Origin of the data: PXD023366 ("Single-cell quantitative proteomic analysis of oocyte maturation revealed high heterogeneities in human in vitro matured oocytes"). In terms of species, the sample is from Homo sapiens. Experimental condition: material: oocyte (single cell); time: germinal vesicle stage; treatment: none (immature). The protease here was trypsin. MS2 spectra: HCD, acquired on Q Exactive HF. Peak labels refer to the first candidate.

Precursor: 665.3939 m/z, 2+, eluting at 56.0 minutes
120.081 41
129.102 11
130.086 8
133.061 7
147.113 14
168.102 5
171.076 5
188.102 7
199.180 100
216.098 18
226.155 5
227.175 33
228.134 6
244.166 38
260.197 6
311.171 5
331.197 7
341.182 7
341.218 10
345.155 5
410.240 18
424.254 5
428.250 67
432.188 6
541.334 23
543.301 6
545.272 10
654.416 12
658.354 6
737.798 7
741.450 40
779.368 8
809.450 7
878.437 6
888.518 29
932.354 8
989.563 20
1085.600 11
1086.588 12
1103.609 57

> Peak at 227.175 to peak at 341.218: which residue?
The separation is 114.043, consistent with asparagine (N) at residue mass 114.043.

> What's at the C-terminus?
Lysine [K].

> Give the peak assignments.
147.113 is y1, 244.166 is y2, 331.197 is y3, 428.250 is y4, 541.334 is y5, 654.416 is y6, 741.450 is y7, 888.518 is y8, 989.563 is y9, 1103.609 is y10, 227.175 is b2, 341.218 is b3, 129.102 is y1-H2O, 130.086 is y1-NH3, 226.155 is y2-H2O, 410.240 is y4-H2O, 1085.600 is y10-H2O, 1086.588 is y10-NH3, 543.301 is y10-H2O++, 424.254 is b4-H2O, 658.354 is b6-H2O, 199.180 is a2, 188.102 is int(NT-CO), 216.098 is int(NT), 228.134 is int(IN), 120.081 is imm(F)

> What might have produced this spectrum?
1) IINTFSILPSPK: 0.99